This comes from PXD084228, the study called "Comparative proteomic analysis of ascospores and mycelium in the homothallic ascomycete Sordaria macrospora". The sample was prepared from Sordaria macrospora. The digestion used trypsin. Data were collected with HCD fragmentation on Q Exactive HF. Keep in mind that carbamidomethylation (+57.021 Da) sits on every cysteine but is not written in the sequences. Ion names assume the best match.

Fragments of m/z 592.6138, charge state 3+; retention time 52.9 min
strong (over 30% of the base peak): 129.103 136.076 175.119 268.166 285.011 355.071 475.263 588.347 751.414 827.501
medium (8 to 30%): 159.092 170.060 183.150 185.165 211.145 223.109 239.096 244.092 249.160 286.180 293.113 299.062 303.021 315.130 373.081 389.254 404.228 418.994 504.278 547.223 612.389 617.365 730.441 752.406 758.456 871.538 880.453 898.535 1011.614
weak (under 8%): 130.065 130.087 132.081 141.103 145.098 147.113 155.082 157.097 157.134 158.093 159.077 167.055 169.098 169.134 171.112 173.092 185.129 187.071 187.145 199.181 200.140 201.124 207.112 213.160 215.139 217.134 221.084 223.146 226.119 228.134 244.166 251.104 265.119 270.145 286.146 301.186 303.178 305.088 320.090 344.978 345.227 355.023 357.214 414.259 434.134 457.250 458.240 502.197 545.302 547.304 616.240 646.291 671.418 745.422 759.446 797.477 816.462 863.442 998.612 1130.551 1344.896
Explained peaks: y1+ +R at 175.12; y2+ +Q at 303.18; y3+ +T at 404.23; y4+ +A at 475.26; y5+ +I at 588.35; y6+ +Y at 751.41; y7+ +E at 880.45; y9+ +SY at 1130.55; b3+ +DGM[Oxidation] at 320.09; b4+ +N at 434.13; b5+ +L at 547.22; b6+ +V at 646.29; y1-NH3+ at 158.09; y4-H2O+ at 457.25; y4-NH3+ at 458.24; immonium Y at 136.08
Sequence: DGM[Oxidation]NLVSYEYIATQR (prob. 0.99)
Chemical formula: C76H118N20O27S
Monoisotopic mass: 1774.8196 Da
Precursor error: -0.0 ppm
Share of listed intensity explained: 28%
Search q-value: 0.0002